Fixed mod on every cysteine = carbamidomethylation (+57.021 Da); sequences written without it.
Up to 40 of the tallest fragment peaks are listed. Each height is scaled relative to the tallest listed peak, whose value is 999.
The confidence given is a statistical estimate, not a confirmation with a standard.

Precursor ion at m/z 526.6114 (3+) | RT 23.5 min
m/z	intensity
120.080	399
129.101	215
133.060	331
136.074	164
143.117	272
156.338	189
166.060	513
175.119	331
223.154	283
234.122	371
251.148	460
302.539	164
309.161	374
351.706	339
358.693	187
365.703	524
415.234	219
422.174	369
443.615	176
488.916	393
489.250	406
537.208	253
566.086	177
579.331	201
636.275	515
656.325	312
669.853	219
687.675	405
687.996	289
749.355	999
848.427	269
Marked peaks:
y1 +R	175.12
y4 +DSC	537.21
y5 +V	636.28
y6 +L	749.36
y7 +V	848.43
y12+++	488.92
b2 +IH	251.15
b6++	365.70
b7++ +V	415.23
a2	223.15
y12+++ 13C	489.25
Assignment: IHQITHVLVDSCR
Chance of being right: 99%
Competing matches: n/a
Modified residues: only the fixed ones
Theoretical neutral mass: 1576.8144 Da
Precursor error: -1.3 ppm
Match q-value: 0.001
Source protein: PAX-interacting protein 1 (pis-1, Q9U370)
Protein positions: 566-578
Species: Caenorhabditis elegans
Order not fixed by the main ion series: Q3-H6, D10-C12

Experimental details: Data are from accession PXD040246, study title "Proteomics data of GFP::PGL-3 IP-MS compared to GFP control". Source species: Caenorhabditis elegans. Recorded for this sample: material: embryos; treatment: heat stress (26 °C); extract: GFP-Trap immunoprecipitation. Protease: trypsin. Fragmentation was carried out by HCD, with Orbitrap Exploris 480 as the instrument.